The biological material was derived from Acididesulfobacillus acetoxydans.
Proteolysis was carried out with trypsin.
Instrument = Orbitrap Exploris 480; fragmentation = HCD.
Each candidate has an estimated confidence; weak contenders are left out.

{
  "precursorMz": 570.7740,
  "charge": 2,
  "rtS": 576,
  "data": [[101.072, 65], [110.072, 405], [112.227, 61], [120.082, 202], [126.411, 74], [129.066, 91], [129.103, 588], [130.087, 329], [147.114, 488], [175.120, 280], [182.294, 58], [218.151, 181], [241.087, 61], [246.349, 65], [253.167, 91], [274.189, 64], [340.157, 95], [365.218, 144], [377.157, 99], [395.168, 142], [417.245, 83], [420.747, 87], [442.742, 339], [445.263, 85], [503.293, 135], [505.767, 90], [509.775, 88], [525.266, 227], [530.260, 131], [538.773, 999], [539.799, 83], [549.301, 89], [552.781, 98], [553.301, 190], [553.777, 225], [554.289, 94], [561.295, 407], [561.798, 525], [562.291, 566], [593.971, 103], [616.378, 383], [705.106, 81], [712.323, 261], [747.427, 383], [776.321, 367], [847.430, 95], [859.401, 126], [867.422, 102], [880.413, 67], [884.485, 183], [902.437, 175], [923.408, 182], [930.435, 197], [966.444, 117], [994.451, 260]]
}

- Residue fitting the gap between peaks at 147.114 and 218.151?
  A difference of 71.037 is observed; it matches alanine (A), residue mass 71.037.

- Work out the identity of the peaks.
  y1 +K at 147.114, y2 +A at 218.151, y3 +F at 365.218, y7 at 880.413, b6 at 776.321, b7 +F at 923.408, y1-H2O at 129.103, y1-NH3 at 130.087, b6-CH4SO at 712.323, b7-CH4SO at 859.401, b8-CH4SO at 930.435, precursor-CH4SO²⁺ at 538.773, imm. F at 120.082

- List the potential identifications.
  1. M[+15.9949]LERDDFAK	almost certain

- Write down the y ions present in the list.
  y1, y2, y3 and y7.